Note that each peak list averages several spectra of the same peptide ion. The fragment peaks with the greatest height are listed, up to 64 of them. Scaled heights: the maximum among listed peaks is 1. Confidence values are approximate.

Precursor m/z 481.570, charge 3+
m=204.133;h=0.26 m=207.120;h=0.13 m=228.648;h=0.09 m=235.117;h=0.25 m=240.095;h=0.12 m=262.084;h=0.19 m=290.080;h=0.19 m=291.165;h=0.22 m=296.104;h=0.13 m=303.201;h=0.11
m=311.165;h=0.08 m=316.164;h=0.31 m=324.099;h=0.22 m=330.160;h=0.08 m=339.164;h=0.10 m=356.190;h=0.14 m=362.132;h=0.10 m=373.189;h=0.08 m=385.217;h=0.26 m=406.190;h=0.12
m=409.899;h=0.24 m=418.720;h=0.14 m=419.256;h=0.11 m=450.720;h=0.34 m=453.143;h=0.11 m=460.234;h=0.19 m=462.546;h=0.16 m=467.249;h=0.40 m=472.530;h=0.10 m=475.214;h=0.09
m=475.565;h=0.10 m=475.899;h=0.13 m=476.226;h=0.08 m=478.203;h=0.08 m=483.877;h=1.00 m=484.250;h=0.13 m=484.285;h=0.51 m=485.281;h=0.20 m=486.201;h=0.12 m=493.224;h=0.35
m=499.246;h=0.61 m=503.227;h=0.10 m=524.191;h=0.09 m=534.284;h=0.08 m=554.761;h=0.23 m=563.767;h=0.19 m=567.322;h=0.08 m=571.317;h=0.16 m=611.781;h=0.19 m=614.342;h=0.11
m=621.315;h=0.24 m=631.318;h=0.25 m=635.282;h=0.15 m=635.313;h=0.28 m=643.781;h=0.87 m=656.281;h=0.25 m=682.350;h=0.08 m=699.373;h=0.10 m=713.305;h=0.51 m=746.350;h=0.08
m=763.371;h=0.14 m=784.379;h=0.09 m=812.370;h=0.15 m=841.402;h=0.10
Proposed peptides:
- KQQVM[Oxidation]VGYSDSGK | almost certain
Modified residues: oxidation on M5
Molecular formula: C60H99N17O22S
Calculated mass: 1441.6871 Da
Share of listed intensity explained: 33%
Bonds covered: 9 of 12
Protein: Phosphoenolpyruvate carboxylase 1 (PEP1, P04711)
Interpreted peaks:
m=204.133;h=0.26 [y(2)+] m=207.120;h=0.13 [?] m=228.648;h=0.09 [?] m=235.117;h=0.25 [?] m=240.095;h=0.12 [?] m=262.084;h=0.19 [?] m=290.080;h=0.19 [?] m=291.165;h=0.22 [y(3)+] m=296.104;h=0.13 [?] m=303.201;h=0.11 [?]
m=311.165;h=0.08 [?] m=316.164;h=0.31 [b(5)++] m=324.099;h=0.22 [?] m=330.160;h=0.08 [?] m=339.164;h=0.10 [?] m=356.190;h=0.14 [QQV internal] m=362.132;h=0.10 [?] m=373.189;h=0.08 [?] m=385.217;h=0.26 [b(3)+] m=406.190;h=0.12 [y(4)+]
m=409.899;h=0.24 [?] m=418.720;h=0.14 [?] m=419.256;h=0.11 [?] m=450.720;h=0.34 [?] m=453.143;h=0.11 [?] m=460.234;h=0.19 [precursor-CH4SO+++] m=462.546;h=0.16 [?] m=467.249;h=0.40 [?] m=472.530;h=0.10 [?] m=475.214;h=0.09 [y(5)-H2O+]
m=475.565;h=0.10 [precursor-H2O+++] m=475.899;h=0.13 [precursor-H2O+++ iso1] m=476.226;h=0.08 [precursor-H2O+++ iso2] m=478.203;h=0.08 [?] m=483.877;h=1.00 [?] m=484.250;h=0.13 [?] m=484.285;h=0.51 [b(4)+] m=485.281;h=0.20 [b(4)+ iso1] m=486.201;h=0.12 [?] m=493.224;h=0.35 [y(5)+]
m=499.246;h=0.61 [?] m=503.227;h=0.10 [QQVM[Oxidation] internal] m=524.191;h=0.09 [?] m=534.284;h=0.08 [?] m=554.761;h=0.23 [?] m=563.767;h=0.19 [?] m=567.322;h=0.08 [b(5)-CH4SO+] m=571.317;h=0.16 [?] m=611.781;h=0.19 [?] m=614.342;h=0.11 [?]
m=621.315;h=0.24 [?] m=631.318;h=0.25 [b(5)+] m=635.282;h=0.15 [?] m=635.313;h=0.28 [?] m=643.781;h=0.87 [?] m=656.281;h=0.25 [y(6)+] m=682.350;h=0.08 [?] m=699.373;h=0.10 [?] m=713.305;h=0.51 [y(7)+] m=746.350;h=0.08 [?]
m=763.371;h=0.14 [?] m=784.379;h=0.09 [?] m=812.370;h=0.15 [y(8)+] m=841.402;h=0.10 [?]

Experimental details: Organism: Zea mays. The peptide ions were fragmented by CID.